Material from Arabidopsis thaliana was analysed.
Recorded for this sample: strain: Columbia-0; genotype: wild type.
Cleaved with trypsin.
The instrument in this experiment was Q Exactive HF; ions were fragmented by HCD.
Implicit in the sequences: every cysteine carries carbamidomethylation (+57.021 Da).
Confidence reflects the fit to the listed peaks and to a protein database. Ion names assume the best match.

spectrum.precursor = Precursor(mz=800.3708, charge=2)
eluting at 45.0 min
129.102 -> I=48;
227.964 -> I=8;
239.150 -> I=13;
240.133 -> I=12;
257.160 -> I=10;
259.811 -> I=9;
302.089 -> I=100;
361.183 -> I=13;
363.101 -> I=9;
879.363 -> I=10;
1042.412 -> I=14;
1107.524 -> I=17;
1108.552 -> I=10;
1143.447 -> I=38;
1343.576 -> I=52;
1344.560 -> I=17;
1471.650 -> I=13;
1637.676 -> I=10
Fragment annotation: 361.18 is y3; 879.36 is y7; 1042.41 is y8; 1143.45 is y9; 1343.58 is y11; 1471.65 is y12; 257.16 is b2; 239.15 is b2-H2O; 240.13 is b2-NH3
Possible identities:
1. KQSLTYEEMEGER (confidence 99%)
PTMs: none
Monoisotopic mass: 1598.7246 Da
Precursor mass error: +1.5 ppm
Intensity explained: 44%
Stretches of unproven order: S3-L4, E7-E10, G11-R13